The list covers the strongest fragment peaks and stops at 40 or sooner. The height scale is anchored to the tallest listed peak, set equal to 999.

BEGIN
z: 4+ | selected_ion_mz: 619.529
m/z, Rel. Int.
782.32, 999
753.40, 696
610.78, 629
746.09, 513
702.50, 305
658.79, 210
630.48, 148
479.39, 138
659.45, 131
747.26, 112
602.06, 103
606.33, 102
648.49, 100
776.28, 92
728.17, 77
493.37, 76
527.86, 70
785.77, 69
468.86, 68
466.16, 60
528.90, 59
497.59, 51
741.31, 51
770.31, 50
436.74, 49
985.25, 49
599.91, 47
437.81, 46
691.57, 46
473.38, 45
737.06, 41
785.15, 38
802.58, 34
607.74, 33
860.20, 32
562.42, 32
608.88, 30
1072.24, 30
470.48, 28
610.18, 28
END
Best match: MSGQESHDISSGGEQAGVDHPPPR, probability 0.99
Mods: none
Elemental formula: C100H155N33O39S
Cleavages seen: 11 of 23
Precursor neutral mass: 2474.087 Da
Peak assignments:
- 466.16: y4
- 473.38: y9 2+
- 630.48: y12 2+ +GEQ
- 658.79: y13 2+ +G
- 702.50: y14 2+ +S
- 746.09: y15 2+ +S
- 802.58: y16 2+ +I
- 860.20: y17 2+ +D
- 648.49: y19 3+ +SH
- 753.40: y22 3+ +GQE
- 782.32: y23 3+ +S
- 436.74: b8 2+
- 985.25: b9 +I
- 493.37: b9 2+
- 776.28: y23-H2O 3+
- 602.06: y11 2+ or b6-H2O

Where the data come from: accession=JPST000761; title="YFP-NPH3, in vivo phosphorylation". The sample under study is from Arabidopsis thaliana. Recorded for this sample: genotype: transgenic YFP-NPH3; extract: GFP-Trap immunoprecipitate. The protease used was trypsin. Instrument = LTQ Orbitrap. MS2 resolution: low (0.5 m/z tolerance).